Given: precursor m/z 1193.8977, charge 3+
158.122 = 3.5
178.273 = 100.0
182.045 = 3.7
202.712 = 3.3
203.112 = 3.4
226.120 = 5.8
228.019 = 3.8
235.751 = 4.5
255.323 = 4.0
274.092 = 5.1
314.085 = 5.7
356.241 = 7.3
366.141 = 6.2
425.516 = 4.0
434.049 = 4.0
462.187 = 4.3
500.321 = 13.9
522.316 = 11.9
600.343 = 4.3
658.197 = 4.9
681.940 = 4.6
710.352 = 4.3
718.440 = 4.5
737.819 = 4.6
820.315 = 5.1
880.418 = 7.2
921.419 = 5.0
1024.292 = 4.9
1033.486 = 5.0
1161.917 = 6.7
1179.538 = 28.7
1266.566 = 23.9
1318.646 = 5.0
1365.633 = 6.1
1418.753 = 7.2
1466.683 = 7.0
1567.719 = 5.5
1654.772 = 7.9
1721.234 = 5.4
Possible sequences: no confident match
Neutral mass: 3578.671 Da

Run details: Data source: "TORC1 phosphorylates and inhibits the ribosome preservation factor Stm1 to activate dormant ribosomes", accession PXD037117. Species listed for the study: Saccharomyces cerevisiae and Homo sapiens. Sample conditions: extract: phosphopeptides (Fe(III)-IMAC enrichment). These spectra were measured on Orbitrap Fusion Lumos.